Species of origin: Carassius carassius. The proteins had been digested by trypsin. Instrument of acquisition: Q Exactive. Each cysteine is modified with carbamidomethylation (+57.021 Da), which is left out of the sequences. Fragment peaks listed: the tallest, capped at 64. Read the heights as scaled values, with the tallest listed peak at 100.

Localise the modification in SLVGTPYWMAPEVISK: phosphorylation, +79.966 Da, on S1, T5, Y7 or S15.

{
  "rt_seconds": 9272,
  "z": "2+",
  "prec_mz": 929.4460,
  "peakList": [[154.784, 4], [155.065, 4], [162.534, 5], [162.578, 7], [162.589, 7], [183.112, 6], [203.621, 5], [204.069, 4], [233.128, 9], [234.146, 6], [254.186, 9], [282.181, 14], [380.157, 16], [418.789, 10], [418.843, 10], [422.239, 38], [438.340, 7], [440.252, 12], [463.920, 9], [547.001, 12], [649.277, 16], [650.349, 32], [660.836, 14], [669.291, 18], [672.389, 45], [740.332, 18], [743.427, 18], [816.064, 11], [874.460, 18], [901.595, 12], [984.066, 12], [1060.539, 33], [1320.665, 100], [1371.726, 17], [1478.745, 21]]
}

b3+ at 380.157 and y13+ at 1478.745: consistent with S1, not with T5. Compatible with b3+ at 380.157, y11+ at 1320.665 and y13+ at 1478.745: S1. Not compatible: Y7. When tested against y6+ at 672.389, y9+ at 1060.539 and y11+ at 1320.665, the placement at S1 holds and the placement at S15 does not. S1 is the site: S(ph)LVGTPYWMAPEVISK.

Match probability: 99%
Marked peaks: 183.11: b2-H3PO4+, 234.15: y2+, 282.18: b3-H3PO4+, 380.16: b3+, 440.25: b5-H3PO4+, 649.28: int PYWMA, 660.84: y11++, 672.39: y6+, 743.43: y7+, 874.46: y8+, 1060.54: y9+, 1320.67: y11+, 1478.75: y13+